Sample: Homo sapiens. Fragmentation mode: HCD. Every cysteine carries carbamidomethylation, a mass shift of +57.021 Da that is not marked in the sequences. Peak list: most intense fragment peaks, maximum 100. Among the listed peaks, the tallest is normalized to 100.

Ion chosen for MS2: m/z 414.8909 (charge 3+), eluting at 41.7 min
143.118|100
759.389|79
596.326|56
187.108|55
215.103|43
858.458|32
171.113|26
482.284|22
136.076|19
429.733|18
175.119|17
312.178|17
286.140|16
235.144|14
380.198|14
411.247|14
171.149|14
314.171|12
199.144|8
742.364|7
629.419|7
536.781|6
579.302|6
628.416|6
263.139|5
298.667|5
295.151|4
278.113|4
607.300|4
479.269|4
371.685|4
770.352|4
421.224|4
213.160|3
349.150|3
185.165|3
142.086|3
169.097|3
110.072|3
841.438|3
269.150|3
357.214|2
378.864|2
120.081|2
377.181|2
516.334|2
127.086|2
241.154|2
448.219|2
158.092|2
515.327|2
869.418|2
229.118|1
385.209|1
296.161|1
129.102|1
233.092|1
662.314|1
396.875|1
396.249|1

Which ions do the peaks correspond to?
175.119: y1+ | 312.178: y2+ | 411.247: y3+ | 482.284: y4+ | 596.326: y5+ | 298.667: y5++ | 759.389: y6+ | 380.198: y6++ | 858.458: y7+ | 429.733: y7++ | 479.269: y8++ | 536.781: y9++ | 171.113: b2+ | 286.140: b3+ | 385.209: b4+ | 158.092: y1-NH3+ | 295.151: y2-NH3+ | 579.302: y5-NH3+ | 742.364: y6-NH3+ | 371.685: y6-NH3++ | 841.438: y7-NH3+ | 421.224: y7-NH3++ | 143.118: a2+ | 357.214: a4+ | 171.149: internal VV-CO | 187.108: internal DV-CO | 199.144: internal VV | 215.103: internal DV | 229.118: internal LD | 235.144: internal VY-CO | 263.139: internal VY | 278.113: internal YN | 314.171: internal DVV | 349.150: internal YNA | 377.181: internal VYN | 448.219: internal VYNA | 110.072: immonium H | 136.076: immonium Y

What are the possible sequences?
GLDVVYNAVHR
Conf.: 99%

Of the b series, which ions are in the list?
b2, b3 and b4.

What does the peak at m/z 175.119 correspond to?
You are looking at y1+ at m/z 175.119, which corresponds to the last residue (R), charge 1+.

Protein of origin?
Trafficking protein particle complex subunit 11 (TRAPPC11, Q7Z392), residues 24 to 34.